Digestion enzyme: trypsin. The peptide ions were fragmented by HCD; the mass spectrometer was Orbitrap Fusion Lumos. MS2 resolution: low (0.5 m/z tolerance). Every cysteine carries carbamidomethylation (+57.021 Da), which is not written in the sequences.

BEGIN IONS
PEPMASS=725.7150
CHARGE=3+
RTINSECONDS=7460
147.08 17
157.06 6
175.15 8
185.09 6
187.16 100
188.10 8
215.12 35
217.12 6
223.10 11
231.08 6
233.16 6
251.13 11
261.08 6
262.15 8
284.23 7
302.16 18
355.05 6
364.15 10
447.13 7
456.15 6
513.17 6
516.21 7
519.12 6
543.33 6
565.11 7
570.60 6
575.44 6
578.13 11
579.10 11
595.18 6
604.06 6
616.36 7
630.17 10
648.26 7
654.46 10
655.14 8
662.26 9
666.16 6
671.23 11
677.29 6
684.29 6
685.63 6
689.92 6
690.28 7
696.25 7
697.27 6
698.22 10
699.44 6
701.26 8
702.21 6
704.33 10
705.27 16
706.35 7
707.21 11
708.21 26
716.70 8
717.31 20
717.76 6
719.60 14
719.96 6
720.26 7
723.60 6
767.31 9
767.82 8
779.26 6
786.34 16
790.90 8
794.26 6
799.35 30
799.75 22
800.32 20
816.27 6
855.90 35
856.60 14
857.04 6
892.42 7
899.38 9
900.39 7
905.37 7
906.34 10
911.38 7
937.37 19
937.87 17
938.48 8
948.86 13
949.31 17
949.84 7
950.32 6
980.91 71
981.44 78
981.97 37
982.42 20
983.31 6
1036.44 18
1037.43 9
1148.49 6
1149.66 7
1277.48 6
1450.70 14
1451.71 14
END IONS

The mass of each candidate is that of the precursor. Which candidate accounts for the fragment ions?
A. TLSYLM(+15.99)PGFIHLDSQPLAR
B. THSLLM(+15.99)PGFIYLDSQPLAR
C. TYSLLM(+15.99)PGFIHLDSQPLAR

A; TLSYLM(+15.99)PGFIHLDSQPLAR. Count of matched b and y ions: 18 for A, 9 for B and 15 for C.

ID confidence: secure
Assignments: y1-H2O 157.06; y1 175.15; a2 187.16; b2 215.12; b3 302.16; b4-H2O 447.13; y4 456.15; y10++ 575.44; b5 578.13; y17+++ 654.46; y6 671.23; y12++ 677.29; b6-H2O 707.21; y13-NH3++ or y13-H2O++ 717.31; y7 786.34; y14-NH3++ or y14-H2O++ 790.90; y14++ 799.35; y15++ 855.90; y8 899.38; y16++ 937.37; y17++ 981.44; y9 1036.44; y10 1149.66; y13 1450.70; y13 M+1 1451.71